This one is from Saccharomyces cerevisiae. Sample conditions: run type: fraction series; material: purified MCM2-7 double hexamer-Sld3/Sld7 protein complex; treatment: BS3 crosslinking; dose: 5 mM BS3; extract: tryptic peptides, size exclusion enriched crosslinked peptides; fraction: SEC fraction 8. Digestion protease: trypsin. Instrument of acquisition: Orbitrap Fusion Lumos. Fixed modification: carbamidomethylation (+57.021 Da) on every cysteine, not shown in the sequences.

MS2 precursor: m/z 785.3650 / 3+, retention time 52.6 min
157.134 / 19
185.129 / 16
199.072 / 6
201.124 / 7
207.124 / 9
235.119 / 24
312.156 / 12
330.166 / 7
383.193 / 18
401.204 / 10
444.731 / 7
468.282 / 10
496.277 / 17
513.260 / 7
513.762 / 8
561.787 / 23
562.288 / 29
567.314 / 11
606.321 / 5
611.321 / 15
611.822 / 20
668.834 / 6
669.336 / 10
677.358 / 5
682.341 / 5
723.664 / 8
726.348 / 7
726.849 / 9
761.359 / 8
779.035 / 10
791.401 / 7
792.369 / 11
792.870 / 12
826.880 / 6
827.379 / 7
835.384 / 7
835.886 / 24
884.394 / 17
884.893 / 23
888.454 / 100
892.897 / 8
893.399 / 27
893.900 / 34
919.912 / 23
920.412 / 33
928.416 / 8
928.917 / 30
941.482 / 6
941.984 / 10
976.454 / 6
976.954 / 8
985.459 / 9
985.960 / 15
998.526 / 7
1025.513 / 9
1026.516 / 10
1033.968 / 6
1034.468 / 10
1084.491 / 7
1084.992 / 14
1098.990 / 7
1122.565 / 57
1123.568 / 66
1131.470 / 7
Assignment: unidentified
Observed mass: 2353.073 Da